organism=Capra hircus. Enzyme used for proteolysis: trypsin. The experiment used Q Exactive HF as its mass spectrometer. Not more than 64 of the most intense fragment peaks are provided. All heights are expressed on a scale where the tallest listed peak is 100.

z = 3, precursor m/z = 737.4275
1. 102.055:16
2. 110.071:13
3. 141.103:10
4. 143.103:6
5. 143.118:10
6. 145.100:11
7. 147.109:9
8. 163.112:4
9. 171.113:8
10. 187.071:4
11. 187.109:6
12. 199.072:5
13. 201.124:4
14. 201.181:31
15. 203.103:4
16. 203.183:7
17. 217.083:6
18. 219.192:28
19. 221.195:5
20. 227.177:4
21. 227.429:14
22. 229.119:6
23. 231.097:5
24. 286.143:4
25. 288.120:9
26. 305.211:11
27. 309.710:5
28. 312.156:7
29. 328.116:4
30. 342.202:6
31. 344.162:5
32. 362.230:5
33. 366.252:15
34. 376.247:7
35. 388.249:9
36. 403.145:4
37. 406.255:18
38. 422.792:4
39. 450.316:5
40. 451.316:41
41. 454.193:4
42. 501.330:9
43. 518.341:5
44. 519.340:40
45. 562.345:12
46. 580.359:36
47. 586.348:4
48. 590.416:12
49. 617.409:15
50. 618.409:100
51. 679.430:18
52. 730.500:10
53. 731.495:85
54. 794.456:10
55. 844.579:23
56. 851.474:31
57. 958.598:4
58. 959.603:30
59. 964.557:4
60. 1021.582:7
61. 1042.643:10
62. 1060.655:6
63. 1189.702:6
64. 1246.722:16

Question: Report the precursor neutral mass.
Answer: It comes to 2209.261 Da, via (m/z − 1.00728) × 3.

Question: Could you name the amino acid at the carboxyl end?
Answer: Lysine, written K.

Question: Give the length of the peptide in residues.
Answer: 15 amino acid residues.

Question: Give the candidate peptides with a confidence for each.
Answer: (+304.21)-TLVLLDTEGLGDVEK(+304.21)
P(correct): 99%

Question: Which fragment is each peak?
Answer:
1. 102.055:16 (E immonium)
2. 110.071:13 (?)
3. 141.103:10 (?)
4. 143.103:6 (?)
5. 143.118:10 (GL-CO internal)
6. 145.100:11 (?)
7. 147.109:9 (?)
8. 163.112:4 (?)
9. 171.113:8 (GL internal)
10. 187.071:4 (EG internal)
11. 187.109:6 (?)
12. 199.072:5 (DT-H2O internal)
13. 201.124:4 (LD-CO internal)
14. 201.181:31 (?)
15. 203.103:4 (TE-CO internal)
16. 203.183:7 (?)
17. 217.083:6 (DT internal)
18. 219.192:28 (?)
19. 221.195:5 (?)
20. 227.177:4 (?)
21. 227.429:14 (?)
22. 229.119:6 (LD internal)
23. 231.097:5 (TE internal)
24. 286.143:4 (?)
25. 288.120:9 (TEG internal)
26. 305.211:11 (tag ion)
27. 309.710:5 (?)
28. 312.156:7 (?)
29. 328.116:4 (?)
30. 342.202:6 (LLD internal)
31. 344.162:5 (?)
32. 362.230:5 (?)
33. 366.252:15 (?)
34. 376.247:7 (?)
35. 388.249:9 (?)
36. 403.145:4 (DTEG internal)
37. 406.255:18 (b_1)
38. 422.792:4 (?)
39. 450.316:5 (?)
40. 451.316:41 (y_1)
41. 454.193:4 (?)
42. 501.330:9 (b_2-H2O)
43. 518.341:5 (?)
44. 519.340:40 (b_2)
45. 562.345:12 (y_2-H2O)
46. 580.359:36 (y_2)
47. 586.348:4 (?)
48. 590.416:12 (a_3)
49. 617.409:15 (?)
50. 618.409:100 (b_3)
51. 679.430:18 (y_3)
52. 730.500:10 (?)
53. 731.495:85 (b_4)
54. 794.456:10 (y_4)
55. 844.579:23 (b_5)
56. 851.474:31 (y_5)
57. 958.598:4 (?)
58. 959.603:30 (b_6)
59. 964.557:4 (y_6)
60. 1021.582:7 (y_7)
61. 1042.643:10 (b_7-H2O)
62. 1060.655:6 (b_7)
63. 1189.702:6 (b_8)
64. 1246.722:16 (b_9)

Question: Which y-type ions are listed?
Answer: y1, y2, y3, y4, y5, y6 and y7.

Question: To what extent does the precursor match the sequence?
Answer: The error is -2.7 ppm relative to the theoretical m/z of 737.4295.

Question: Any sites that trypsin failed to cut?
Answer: Zero.